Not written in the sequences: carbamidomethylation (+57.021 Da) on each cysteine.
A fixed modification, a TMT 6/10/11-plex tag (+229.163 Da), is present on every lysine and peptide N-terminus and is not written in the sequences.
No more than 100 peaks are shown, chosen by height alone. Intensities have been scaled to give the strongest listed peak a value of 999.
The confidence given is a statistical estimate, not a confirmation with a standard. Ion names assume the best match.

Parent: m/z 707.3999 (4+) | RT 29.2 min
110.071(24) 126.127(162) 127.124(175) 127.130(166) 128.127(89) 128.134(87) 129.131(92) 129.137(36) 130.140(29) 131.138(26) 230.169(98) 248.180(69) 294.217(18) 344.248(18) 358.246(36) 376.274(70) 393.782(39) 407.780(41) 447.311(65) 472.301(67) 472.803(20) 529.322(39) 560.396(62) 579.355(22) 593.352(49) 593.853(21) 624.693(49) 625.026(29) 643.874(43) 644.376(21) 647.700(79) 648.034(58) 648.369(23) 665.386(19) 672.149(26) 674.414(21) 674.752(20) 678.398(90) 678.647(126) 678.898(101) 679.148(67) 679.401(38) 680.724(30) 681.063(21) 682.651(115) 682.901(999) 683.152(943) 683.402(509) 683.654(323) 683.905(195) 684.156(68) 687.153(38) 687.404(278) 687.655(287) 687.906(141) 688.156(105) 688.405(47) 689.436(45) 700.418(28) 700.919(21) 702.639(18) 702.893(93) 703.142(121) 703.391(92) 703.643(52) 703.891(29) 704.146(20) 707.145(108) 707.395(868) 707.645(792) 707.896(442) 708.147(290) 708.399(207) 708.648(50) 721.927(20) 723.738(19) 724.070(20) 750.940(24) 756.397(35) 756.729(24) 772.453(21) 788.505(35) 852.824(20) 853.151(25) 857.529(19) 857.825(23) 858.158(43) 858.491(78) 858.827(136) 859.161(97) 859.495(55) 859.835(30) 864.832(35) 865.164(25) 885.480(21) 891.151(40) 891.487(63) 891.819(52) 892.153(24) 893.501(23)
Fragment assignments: 126.127 -> reporter, 127.124 -> reporter, 127.130 -> reporter, 128.127 -> reporter, 128.134 -> reporter, 129.131 -> reporter, 129.137 -> reporter, 130.140 -> reporter, 131.138 -> reporter, 230.169 -> tag ion, 294.217 -> b1++, 358.246 -> b2++, 376.274 -> y1+, 407.780 -> b3++, 447.311 -> y2+, 472.301 -> b4++, 472.803 -> b4++ isotope, 529.322 -> b5++, 560.396 -> y3+, 593.352 -> b6++, 593.853 -> b6++ isotope, 624.693 -> b12+++, 625.026 -> b12+++ isotope, 643.874 -> b7++, 644.376 -> b7++ isotope, 665.386 -> y10-H3PO4++, 682.901 -> p-H3PO4++++, 683.152 -> p-H3PO4++++ isotope, 683.402 -> p-H3PO4++++ 2nd isotope, 683.654 -> p-H3PO4++++ 3rd isotope, 689.436 -> y4+, 700.418 -> b8++, 700.919 -> b8++ isotope, 702.893 -> p-H2O++++, 703.142 -> p-NH3++++, 703.391 -> p-NH3++++ isotope, 703.643 -> p-NH3++++ 2nd isotope, 703.891 -> p-NH3++++ 3rd isotope, 707.395 -> p++++, 707.645 -> p++++ isotope, 707.896 -> p++++ 2nd isotope, 708.147 -> p++++ 3rd isotope, 721.927 -> y11-H3PO4++, 750.940 -> b9++, 756.397 -> b15+++, 756.729 -> b15+++ isotope, 772.453 -> y12-H3PO4++, 788.505 -> y5+, 857.529 -> y6-H3PO4+, 858.491 -> b11++, 893.501 -> y14-H3PO4++
Peptide call: KQVENQTLTSQRS[Phospho]VELAK - 55% / KQVENQTLTS[Phospho]QRSVELAK - 40%
Protein: A kinase (PRKA) anchor protein 1b isoform X1 (akap1b, A0AC58HB09) | Residues: 183-200 | Protein's organism: Danio rerio | Precursor neutral mass: 2825.570 Da

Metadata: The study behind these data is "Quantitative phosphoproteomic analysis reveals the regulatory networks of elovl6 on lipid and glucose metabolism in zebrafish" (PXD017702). The sample analysed here came from Danio rerio. The study asks how loss of the fatty acid elongase elovl6 rewires lipid and glucose metabolism in zebrafish liver. Livers of wild-type and elovl6 knockout fish (three fish pooled per sample, three samples per genotype) were analysed by transcriptomics, TMT proteomics and TMT phosphoproteomics. These runs are high-pH fractions of one TMT-labelled, phosphopeptide-enriched pool holding both genotypes. The digesting enzyme was trypsin. Acquired on Q Exactive Plus with HCD.